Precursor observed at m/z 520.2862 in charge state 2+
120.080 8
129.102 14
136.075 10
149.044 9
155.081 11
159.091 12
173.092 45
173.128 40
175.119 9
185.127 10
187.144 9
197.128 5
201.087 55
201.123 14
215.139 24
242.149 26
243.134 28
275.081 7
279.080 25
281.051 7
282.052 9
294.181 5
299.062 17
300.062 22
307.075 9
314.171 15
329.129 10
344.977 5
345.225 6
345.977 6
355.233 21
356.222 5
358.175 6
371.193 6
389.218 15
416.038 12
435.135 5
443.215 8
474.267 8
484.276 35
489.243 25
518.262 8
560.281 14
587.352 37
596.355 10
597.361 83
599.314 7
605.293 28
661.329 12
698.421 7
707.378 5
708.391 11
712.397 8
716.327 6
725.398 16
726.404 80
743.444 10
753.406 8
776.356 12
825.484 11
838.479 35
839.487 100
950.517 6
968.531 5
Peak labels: 185.13 -> y1; 242.15 -> y2; 355.23 -> y3; 484.28 -> y4; 597.36 -> y5; 726.40 -> y6; 839.49 -> y7; 968.53 -> y8; 201.09 -> b2; 314.17 -> b3; 443.22 -> b4; 708.39 -> y6-H2O; 950.52 -> y8-H2O; 173.09 -> a2; 215.14 -> internal EL-CO; 243.13 -> internal EL
ID: AELELELGR[Label:13C(6)15N(4)]
P(correct): 99%
PTMs: a heavy SILAC label on R9; Theoretical neutral mass: 1038.5585 Da; Precursor error: -0.6 ppm; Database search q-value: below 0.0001; From protein: Plectin (PLEC, Q15149); Observed mass: 1038.558 Da; Order taken from the database: none

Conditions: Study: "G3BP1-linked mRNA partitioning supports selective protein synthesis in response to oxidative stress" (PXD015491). The sample is from Homo sapiens. Conditions of this sample: strain: PC-3; material: cells; extract: streptavidin pull-down of APEX-biotinylated proteins; silac mix: light empty-vector APEX control and heavy APEX-G3BP1. Enzymatic digestion was performed using trypsin. Mass spectrometer Orbitrap Fusion Lumos, fragmentation HCD.